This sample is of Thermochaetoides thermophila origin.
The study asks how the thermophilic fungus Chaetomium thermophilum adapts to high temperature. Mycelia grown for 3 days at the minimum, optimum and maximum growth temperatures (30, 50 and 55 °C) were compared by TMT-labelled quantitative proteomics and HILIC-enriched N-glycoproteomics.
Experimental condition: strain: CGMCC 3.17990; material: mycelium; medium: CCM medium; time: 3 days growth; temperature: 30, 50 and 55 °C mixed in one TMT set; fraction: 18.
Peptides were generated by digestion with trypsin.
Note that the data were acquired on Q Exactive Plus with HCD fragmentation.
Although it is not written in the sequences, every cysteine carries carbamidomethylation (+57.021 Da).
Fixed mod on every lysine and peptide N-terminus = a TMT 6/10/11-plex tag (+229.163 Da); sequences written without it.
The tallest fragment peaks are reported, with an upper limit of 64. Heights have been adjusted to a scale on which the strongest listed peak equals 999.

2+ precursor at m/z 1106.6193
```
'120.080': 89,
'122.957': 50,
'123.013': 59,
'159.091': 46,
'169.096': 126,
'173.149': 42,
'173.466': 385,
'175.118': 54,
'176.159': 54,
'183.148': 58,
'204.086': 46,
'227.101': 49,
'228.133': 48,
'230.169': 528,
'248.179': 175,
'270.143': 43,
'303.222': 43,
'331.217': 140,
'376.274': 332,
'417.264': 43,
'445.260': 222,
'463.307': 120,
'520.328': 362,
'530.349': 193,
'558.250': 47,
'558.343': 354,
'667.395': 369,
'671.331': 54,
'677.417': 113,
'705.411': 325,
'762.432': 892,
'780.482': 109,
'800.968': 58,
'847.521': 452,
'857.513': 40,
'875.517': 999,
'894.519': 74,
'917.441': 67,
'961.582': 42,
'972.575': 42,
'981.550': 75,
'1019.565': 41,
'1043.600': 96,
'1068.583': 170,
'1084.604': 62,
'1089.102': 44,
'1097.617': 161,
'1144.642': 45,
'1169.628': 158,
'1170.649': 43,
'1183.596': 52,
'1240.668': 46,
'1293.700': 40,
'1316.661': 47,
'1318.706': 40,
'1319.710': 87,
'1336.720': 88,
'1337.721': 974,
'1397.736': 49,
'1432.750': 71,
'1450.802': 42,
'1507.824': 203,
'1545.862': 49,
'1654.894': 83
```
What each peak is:
| m/z | ion |
|---|---|
| 376.274 | y1+ +K |
| 463.307 | y2+ +S |
| 520.328 | y3+ +G |
| 667.395 | y4+ +F |
| 780.482 | y5+ +I |
| 894.519 | y6+ +N |
| 981.550 | y7+ +S |
| 1068.583 | y8+ +S |
| 1169.628 | y9+ +T |
| 1240.668 | y10+ +A |
| 1337.721 | y11+ +P |
| 1450.802 | y12+ +L |
| 1507.824 | y13+ +G |
| 1654.894 | y14+ +F |
| 331.217 | b1+ +T |
| 445.260 | b2+ +N |
| 558.343 | b3+ +L |
| 705.411 | b4+ +F |
| 762.432 | b5+ +G |
| 875.517 | b6+ +L |
| 972.575 | b7+ +P |
| 1043.600 | b8+ +A |
| 1144.642 | b9+ +T |
| 1318.706 | b11+ +SS |
| 1432.750 | b12+ +N |
| 1319.710 | y11-H2O+ |
| 857.513 | b6-H2O+ |
| 303.222 | a1+ |
| 417.264 | a2+ |
| 530.349 | a3+ |
| 677.417 | a4+ |
| 847.521 | a6+ |
| 1097.617 | prec-H2O++ |
| 169.096 | int PA |
| 228.133 | int NL |
| 270.143 | int PAT |
| 558.250 | int PATSSN |
| 120.080 | Imm-F |
| 230.169 | tag ion |
Best hit: TNLFGLPATSSNIFGSK
Certainty: very high, 99%
Theoretical neutral mass: 2211.2305 Da
Mass error: -2.9 ppm
Intensity explained: 83%
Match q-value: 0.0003
Protein: Nucleoporin NUP56 (NUP56, G0S8I1)
Residues: 234-250
Taxon: Chaetomium thermophilum